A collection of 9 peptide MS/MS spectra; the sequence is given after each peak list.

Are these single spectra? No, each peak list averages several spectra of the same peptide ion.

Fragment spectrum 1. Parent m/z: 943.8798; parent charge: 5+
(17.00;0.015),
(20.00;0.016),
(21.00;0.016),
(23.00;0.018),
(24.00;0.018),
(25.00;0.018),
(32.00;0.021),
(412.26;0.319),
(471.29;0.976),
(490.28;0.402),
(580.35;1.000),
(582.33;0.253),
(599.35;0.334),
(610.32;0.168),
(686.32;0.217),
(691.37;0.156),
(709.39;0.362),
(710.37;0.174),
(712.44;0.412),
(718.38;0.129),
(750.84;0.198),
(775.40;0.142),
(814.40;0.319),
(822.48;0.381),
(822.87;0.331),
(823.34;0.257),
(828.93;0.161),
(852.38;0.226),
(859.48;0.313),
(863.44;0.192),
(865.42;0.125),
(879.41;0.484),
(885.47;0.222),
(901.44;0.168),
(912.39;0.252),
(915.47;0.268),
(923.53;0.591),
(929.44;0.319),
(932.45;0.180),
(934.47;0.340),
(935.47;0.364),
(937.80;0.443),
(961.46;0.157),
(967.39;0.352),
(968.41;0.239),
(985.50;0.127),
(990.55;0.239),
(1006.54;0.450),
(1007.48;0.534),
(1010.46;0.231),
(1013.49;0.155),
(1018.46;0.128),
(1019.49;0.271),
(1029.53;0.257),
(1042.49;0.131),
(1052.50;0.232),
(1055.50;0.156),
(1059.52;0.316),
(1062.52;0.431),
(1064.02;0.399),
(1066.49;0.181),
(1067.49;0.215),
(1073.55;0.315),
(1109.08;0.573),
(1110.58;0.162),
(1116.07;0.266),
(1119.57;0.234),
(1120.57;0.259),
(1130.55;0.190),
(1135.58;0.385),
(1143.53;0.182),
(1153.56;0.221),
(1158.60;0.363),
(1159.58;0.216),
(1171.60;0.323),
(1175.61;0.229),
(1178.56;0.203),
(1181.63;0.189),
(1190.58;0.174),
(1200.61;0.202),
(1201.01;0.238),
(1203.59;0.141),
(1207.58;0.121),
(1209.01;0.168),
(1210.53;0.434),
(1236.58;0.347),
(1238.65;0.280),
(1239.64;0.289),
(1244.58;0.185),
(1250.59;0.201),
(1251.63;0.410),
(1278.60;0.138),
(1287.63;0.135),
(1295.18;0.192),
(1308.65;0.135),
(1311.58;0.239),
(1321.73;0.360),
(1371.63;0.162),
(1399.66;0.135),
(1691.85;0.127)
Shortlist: {"GKQSNGLHGDYDVESGLQQLLDGSGLQVKPLGNNSWTLEPAPAPK": "good, 90%"}
Modifications: none
Fragment ions:
ion	m/z
y4	412.26
y6	580.35
b13++	686.32
y7-H2O	691.37
y7	709.39
b14++	750.84
y8	822.48
b16++	822.87
y9	923.53
b19++	1007.48
b20-NH3++	1055.50
b20++	1064.02
y21++	1109.08
b21++	1120.57
y24++	1238.65
b25++	1278.60
y25++	1295.18
b13	1371.63
y16	1691.85

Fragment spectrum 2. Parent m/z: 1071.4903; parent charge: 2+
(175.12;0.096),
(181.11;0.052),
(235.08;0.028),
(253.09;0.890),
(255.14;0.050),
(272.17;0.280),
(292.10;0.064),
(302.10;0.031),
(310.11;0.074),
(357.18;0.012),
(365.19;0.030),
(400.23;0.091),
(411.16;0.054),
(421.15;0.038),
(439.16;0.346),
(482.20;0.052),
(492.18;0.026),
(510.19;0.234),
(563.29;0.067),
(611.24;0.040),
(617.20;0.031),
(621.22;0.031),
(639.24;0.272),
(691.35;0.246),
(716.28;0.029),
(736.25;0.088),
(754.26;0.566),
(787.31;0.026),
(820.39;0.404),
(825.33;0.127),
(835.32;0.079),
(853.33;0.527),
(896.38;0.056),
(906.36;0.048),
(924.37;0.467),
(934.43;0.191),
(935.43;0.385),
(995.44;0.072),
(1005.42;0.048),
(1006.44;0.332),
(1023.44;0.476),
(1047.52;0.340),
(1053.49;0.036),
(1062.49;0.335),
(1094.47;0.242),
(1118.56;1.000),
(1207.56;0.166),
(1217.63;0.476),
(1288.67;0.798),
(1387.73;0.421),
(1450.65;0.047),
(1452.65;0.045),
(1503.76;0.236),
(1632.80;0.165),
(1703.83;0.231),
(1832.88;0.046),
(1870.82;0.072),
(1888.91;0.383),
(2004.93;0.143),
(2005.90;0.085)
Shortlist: {"HDGEAEDVAVALN(deam)EQYQPR": "firm, 99%"}
Modifications: deamidation on N13
Fragment ions:
ion	m/z
y1	175.12
b2-H2O	235.08
b2	253.09
y2-NH3	255.14
y2	272.17
b3-H2O	292.10
internal-DGE	302.10
b3	310.11
y3	400.23
a4	411.16
b4-H2O	421.15
b4	439.16
a5	482.20
b5-H2O	492.18
b5	510.19
y4	563.29
a6	611.24
b6-H2O	621.22
b6	639.24
y5	691.35
b7-H2O	736.25
b7	754.26
y6	820.39
a8	825.33
b8-H2O	835.32
b8	853.33
a9	896.38
b9-H2O	906.36
b9	924.37
y7	935.43
a10	995.44
b10-H2O	1005.42
b10	1023.44
precursor-H2O++	1062.49
b11	1094.47
b12	1207.56
y13	1503.76
y14	1632.80
y15	1703.83
y16	1832.88
b17	1870.82
y18	2004.93

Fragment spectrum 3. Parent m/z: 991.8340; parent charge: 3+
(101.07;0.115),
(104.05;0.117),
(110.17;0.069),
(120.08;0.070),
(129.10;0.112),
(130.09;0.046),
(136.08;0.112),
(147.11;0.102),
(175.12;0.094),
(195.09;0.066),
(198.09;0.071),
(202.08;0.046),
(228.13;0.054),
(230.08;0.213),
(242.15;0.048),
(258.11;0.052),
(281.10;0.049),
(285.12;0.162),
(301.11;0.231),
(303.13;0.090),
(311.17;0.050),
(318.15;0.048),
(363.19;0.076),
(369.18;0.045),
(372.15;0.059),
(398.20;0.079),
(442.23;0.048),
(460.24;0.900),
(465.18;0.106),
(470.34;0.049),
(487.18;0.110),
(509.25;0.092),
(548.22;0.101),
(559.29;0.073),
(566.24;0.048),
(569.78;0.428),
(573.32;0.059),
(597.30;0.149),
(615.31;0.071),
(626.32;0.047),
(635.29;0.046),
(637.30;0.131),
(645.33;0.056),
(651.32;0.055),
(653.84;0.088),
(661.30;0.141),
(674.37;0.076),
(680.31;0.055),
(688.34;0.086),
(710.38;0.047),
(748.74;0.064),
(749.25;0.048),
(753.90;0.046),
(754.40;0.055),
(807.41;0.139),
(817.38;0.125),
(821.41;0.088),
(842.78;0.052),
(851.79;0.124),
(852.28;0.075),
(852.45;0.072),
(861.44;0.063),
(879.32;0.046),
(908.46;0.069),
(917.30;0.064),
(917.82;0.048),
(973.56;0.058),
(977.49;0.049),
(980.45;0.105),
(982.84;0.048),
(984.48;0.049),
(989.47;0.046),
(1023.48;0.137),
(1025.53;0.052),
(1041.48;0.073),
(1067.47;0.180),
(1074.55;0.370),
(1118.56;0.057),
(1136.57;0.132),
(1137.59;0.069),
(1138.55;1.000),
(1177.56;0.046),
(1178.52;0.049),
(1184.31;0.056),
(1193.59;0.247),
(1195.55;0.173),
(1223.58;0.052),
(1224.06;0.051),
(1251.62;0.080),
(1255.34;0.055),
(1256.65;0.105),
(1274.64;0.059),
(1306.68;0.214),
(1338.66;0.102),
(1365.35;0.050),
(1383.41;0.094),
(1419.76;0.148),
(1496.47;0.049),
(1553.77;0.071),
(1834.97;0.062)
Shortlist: {"GHSNIQGLTDLGLLSQ(deam)SLPGYM(ox)TLPSEK": "firm, 99%"}
Modifications: deamidation on Q16 and oxidation on M22
Fragment ions:
ion	m/z
immonium Q	101.07
immonium M	104.05
y1-H2O	129.10
y1-NH3	130.09
immonium Y	136.08
y1	147.11
b2	195.09
internal-SN	202.08
internal-NI	228.13
internal-IQ	242.15
internal-PGY	318.15
y3	363.19
y4-H2O	442.23
y4	460.24
internal-PGYM(ox)	465.18
b5	509.25
internal-PGYM(ox)T	566.24
y10++	569.78
y5	573.32
b12++	597.30
y11++	626.32
b6	637.30
b13-NH3++	645.33
b13++	653.84
y6	674.37
b14++	710.38
b15++	753.90
b15++ isotope	754.40
b8	807.41
y7	821.41
b9	908.46
y9-CH4SO	977.49
y8	984.48
b10	1023.48
y9	1041.48
y10-CH4SO	1074.55
b11-H2O	1118.56
b11	1136.57
b11 isotope	1137.59
y10	1138.55
b12	1193.59
y11	1251.62
b13	1306.68
y12	1338.66
b14	1419.76

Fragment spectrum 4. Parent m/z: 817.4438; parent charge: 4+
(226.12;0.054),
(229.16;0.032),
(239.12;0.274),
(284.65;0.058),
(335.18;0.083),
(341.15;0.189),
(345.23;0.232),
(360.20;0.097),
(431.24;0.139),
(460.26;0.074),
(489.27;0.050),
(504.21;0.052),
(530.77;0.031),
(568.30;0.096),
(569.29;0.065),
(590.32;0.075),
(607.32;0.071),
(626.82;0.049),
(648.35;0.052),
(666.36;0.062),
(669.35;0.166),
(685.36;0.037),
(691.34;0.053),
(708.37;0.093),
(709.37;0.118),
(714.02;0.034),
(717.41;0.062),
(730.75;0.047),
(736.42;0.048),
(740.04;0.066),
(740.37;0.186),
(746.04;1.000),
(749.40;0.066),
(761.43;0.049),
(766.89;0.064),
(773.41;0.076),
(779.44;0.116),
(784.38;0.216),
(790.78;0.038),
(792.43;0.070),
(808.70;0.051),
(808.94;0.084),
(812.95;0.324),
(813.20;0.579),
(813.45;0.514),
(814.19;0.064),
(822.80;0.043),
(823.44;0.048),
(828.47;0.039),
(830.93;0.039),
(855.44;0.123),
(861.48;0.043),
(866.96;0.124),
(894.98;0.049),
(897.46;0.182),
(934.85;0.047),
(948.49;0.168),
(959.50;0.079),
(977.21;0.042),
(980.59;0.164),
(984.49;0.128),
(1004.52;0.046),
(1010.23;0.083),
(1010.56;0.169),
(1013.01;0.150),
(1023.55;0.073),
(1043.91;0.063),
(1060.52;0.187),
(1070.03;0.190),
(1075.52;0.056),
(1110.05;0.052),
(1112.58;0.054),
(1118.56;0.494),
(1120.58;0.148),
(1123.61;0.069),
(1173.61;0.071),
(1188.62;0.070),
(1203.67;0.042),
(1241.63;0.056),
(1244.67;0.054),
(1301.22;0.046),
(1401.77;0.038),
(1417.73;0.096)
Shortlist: {"HTVQSLIIESLKEKDKPFLYLDTHAGAGR": "firm, 99%"}
Modifications: none
Fragment ions:
ion	m/z
b2	239.12
y6++	284.65
y7++	335.18
y4	360.20
y5	431.24
y10++	530.77
y6	568.30
b6-H2O	648.35
b6	666.36
y7	669.35
y13++	709.37
b19+++	736.42
y20+++	749.40
b7-H2O	761.43
y14++	773.41
b7	779.44
y8	784.38
b20+++	790.78
y21+++	792.43
precursor-H2O++++	812.95
precursor-NH3++++	813.20
precursor-NH3++++ isotope	813.45
b21+++	828.47
y15++	830.93
b15++	861.48
y16++	894.98
y9	897.46
y17++	959.50
y26+++	977.21
y27+++	1010.23
y27+++ isotope	1010.56
y18++	1023.55
y28+++	1043.91
y10	1060.52
y20++	1123.61
y11	1173.61
b11-H2O	1203.67
y22++	1244.67
y23++	1301.22
y13	1417.73

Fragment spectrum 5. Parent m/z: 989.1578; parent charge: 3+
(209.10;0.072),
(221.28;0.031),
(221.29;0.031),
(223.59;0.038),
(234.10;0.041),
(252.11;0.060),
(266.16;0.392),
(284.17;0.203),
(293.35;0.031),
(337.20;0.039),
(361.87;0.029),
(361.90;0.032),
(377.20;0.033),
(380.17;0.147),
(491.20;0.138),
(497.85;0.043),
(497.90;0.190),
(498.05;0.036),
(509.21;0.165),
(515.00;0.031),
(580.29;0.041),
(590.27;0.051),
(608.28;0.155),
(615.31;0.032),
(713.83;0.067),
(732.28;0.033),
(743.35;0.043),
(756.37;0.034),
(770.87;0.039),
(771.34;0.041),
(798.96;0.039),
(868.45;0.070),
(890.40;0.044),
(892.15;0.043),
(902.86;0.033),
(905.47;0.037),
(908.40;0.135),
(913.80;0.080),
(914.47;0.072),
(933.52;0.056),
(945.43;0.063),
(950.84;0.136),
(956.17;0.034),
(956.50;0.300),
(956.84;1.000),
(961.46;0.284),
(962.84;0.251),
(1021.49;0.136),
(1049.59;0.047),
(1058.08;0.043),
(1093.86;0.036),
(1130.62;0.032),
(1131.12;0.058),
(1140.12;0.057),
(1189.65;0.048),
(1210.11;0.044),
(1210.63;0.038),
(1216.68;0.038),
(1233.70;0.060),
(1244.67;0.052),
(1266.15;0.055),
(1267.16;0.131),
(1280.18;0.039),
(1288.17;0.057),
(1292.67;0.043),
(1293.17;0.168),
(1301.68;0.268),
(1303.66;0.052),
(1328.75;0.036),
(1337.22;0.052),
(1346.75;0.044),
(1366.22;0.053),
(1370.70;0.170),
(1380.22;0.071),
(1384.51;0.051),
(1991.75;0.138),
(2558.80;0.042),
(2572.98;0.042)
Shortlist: {"HGGQEVYHIH(ph)MHLLGGRPLGPMLAHK": "good, 90%"}
Modifications: phosphorylation on H10
Fragment ions:
ion	m/z
b3-H2O	234.10
b3	252.11
y2-H2O	266.16
y2	284.17
y3-H2O	337.20
y7++	377.20
b4	380.17
b5-H2O	491.20
b5	509.21
a6	580.29
b6-H2O	590.27
b6	608.28
a7	743.35
b7	771.34
y15++	798.96
b8-H2O	890.40
b8	908.40
precursor-H3PO4+++	956.50
precursor-H3PO4+++ isotope	956.84
b9	1021.49
y12-NH3	1216.68
y12	1233.70

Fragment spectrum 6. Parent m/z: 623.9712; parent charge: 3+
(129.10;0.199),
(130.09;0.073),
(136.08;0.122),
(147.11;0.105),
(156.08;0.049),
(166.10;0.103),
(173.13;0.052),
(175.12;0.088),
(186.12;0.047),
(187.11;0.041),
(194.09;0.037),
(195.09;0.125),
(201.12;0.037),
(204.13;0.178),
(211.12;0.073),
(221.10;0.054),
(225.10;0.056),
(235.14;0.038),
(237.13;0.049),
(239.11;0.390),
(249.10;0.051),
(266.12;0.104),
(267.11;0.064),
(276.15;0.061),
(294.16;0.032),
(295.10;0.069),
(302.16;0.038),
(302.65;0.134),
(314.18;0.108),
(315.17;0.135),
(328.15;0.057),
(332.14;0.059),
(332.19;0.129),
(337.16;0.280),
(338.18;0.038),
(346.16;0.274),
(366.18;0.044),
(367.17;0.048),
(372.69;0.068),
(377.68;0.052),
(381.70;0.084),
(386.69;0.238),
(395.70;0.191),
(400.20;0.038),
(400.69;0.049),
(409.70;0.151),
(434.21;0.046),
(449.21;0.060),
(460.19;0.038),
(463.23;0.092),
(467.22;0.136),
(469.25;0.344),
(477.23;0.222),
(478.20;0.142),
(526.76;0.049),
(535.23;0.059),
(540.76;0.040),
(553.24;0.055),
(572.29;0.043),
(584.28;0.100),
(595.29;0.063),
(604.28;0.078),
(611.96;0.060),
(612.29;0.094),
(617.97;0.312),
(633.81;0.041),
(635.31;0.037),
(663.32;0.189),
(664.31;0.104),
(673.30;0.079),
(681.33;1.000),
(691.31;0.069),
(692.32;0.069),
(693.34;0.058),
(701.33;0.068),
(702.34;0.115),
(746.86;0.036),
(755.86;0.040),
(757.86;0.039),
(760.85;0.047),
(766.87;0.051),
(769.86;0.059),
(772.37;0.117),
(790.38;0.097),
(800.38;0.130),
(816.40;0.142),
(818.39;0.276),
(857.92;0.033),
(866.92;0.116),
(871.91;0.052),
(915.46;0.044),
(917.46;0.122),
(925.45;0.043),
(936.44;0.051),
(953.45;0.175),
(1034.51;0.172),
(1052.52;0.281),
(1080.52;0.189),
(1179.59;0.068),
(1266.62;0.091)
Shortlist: {"HTVEHSVYVHPDHQGK": "firm, 99%"}
Modifications: none
Fragment ions:
ion	m/z
y1-H2O	129.10
y1-NH3	130.09
immonium Y	136.08
y1	147.11
internal-TV-CO	173.13
y2-H2O	186.12
y2-NH3	187.11
internal-TV	201.12
y2	204.13
a2	211.12
b2-H2O	221.10
internal-HS	225.10
internal-VH	237.13
b2	239.11
internal-EH-H2O	249.10
internal-HQ	266.12
internal-EH	267.11
b5++	302.65
y3-H2O	314.18
y3-NH3	315.17
y3	332.19
b6-H2O++	337.16
b3	338.18
b6++	346.16
internal-VEH	366.18
b7-H2O++	386.69
b7++	395.70
internal-YVH	400.20
y7-H2O++	400.69
y7++	409.70
b4-H2O	449.21
b4	467.22
y4	469.25
b8++	477.23
internal-PDHQ	478.20
b9++	526.76
internal-PDHQG	535.23
y9++	540.76
y5	584.28
b10++	595.29
b5	604.28
precursor-H2O+++	617.97
y11++	633.81
y6-H2O	663.32
y6-NH3	664.31
b6-H2O	673.30
y6	681.33
b6	691.31
b12-H2O++	692.32
y12-H2O++	693.34
b12++	701.33
y12++	702.34
y13-H2O++	757.86
b13-H2O++	760.85
y13++	766.87
b13++	769.86
b7-H2O	772.37
b7	790.38
y7-H2O	800.38
y14++	816.40
y7	818.39
y15-H2O++	857.92
y15++	866.92
y8	917.46
a8	925.45
b8	953.45
b9-H2O	1034.51
b9	1052.52
y9	1080.52
y10	1179.59
y11	1266.62

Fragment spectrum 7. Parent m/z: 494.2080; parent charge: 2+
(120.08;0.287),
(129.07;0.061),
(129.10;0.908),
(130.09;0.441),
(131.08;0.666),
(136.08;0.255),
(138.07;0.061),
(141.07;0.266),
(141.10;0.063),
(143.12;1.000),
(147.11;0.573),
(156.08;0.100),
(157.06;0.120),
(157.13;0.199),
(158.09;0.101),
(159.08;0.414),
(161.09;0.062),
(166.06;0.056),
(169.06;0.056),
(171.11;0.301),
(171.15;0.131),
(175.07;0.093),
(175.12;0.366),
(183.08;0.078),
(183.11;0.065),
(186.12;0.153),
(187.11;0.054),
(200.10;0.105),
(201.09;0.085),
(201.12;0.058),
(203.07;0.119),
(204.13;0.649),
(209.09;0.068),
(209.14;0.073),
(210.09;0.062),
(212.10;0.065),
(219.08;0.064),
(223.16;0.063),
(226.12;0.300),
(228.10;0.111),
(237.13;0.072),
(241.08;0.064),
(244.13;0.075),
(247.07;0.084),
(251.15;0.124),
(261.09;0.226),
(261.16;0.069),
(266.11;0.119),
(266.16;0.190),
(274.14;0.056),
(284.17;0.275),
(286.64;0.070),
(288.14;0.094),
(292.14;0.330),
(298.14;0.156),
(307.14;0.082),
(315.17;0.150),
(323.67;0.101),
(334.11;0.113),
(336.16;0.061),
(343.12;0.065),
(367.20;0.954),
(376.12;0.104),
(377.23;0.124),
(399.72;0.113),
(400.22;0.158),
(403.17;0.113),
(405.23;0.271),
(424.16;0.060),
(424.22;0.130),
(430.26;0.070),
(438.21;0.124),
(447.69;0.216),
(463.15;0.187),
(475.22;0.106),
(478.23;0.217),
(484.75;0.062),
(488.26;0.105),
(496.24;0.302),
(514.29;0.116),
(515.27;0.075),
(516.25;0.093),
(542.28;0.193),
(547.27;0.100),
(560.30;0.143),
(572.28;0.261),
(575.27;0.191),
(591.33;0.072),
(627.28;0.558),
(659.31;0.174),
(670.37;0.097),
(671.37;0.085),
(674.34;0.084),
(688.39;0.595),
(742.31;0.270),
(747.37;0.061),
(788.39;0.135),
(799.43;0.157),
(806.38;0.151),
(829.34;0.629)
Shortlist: {"GTSDMEYGK": "firm, 99%"}
Modifications: none
Fragment ions:
ion	m/z
y1-H2O	129.10
y1-NH3	130.09
a2	131.08
immonium Y	136.08
b2-H2O	141.07
y1	147.11
b2	159.08
y2-H2O	186.12
y2-NH3	187.11
y2	204.13
b3-H2O	228.10
internal-SDM	334.11
b4-H2O	343.12
y3	367.20
internal-DME	376.12
internal-MEY	424.16
internal-SDME	463.15
y4-H2O	478.23
y4	496.24
y5	627.28
y6	742.31
y7	829.34

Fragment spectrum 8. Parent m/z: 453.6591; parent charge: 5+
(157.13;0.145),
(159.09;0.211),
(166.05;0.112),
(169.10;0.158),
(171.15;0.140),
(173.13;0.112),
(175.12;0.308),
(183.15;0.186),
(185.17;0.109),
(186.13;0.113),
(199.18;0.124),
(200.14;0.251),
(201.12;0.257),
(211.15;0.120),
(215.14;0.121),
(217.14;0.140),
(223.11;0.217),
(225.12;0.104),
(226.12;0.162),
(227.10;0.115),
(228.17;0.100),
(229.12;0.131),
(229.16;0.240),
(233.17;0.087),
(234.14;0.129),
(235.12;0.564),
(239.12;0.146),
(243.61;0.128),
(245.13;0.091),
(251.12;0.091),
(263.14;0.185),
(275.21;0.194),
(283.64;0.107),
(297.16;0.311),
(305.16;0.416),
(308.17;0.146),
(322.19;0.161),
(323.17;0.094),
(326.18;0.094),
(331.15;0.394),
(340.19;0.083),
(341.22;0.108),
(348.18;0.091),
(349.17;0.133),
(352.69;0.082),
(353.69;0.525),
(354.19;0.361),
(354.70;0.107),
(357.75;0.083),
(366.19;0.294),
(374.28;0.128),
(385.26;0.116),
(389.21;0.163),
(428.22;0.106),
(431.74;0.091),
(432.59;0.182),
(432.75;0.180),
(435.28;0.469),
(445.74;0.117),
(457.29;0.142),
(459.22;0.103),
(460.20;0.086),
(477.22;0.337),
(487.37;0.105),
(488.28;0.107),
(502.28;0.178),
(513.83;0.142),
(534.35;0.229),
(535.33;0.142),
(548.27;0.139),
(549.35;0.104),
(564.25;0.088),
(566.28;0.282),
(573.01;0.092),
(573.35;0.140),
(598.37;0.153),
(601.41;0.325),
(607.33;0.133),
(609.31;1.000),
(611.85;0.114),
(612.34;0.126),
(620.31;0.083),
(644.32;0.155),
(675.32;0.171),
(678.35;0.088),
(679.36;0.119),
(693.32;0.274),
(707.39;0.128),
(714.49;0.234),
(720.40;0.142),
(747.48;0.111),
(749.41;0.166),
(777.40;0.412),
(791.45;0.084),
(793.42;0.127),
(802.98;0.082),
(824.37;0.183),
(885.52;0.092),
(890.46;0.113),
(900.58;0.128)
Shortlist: {"HPNQALGLHLEGPWLNLVKK": "firm, 99%"}
Modifications: none
Fragment ions:
ion	m/z
immonium W	159.09
b2	235.12
b4++	239.12
y2	275.21
internal-GLH	308.17
b3-H2O	331.15
internal-LNL	341.22
b3	349.17
y6++	357.75
y3	374.28
b4-H2O	459.22
b4-NH3	460.20
b4	477.22
y4	487.37
b5	548.27
y15+++	573.01
y15+++ isotope	573.35
y5	601.41
b6-NH3	644.32
y6	714.49
y7	900.58

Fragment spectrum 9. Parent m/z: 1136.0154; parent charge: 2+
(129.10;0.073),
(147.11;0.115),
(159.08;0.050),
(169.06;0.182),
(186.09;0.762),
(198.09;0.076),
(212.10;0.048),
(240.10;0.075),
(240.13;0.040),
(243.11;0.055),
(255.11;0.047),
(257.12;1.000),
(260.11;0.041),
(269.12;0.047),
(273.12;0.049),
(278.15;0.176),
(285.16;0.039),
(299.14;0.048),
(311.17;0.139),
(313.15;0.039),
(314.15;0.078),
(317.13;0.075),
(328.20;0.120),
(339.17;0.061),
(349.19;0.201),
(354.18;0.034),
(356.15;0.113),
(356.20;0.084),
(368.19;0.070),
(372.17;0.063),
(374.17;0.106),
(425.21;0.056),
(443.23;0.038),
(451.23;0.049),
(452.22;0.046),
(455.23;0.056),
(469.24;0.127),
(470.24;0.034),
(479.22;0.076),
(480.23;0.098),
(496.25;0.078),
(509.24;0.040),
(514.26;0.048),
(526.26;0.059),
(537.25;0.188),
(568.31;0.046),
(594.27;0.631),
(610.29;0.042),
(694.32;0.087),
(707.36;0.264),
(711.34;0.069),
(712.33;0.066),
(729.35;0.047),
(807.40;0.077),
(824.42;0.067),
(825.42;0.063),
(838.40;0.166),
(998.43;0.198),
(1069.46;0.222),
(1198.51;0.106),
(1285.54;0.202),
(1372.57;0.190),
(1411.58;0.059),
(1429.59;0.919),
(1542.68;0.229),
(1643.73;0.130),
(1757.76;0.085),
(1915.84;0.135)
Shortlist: {"GQAVGTNTIGSSEAC(cam)MLGGMAMK": "firm, 99%"}
Modifications: carbamidomethylation on C15
Fragment ions:
ion	m/z
y1-H2O	129.10
y1	147.11
internal-GT	159.08
b2-NH3	169.06
b2	186.09
b3-NH3	240.10
internal-GTN-H2O	255.11
b3	257.12
internal-GMA	260.11
internal-GTN	273.12
y2	278.15
internal-GGMA	317.13
a4	328.20
b4-NH3	339.17
y3	349.19
b4	356.20
internal-GTNT	374.17
y4	480.23
b6-H2O	496.25
b6	514.26
y5	537.25
y6	594.27
b7-H2O	610.29
y7	707.36
b8-H2O	711.34
b8-NH3	712.33
b8	729.35
b9-H2O	824.42
b9-NH3	825.42
y8	838.40
y9	998.43
y10	1069.46
y11	1198.51
y12	1285.54
y13	1372.57
y14-H2O	1411.58
y14	1429.59
y15	1542.68
y16	1643.73
y17	1757.76
y19	1915.84

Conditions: The sample was obtained from Escherichia coli. Method used for fragmentation: HCD.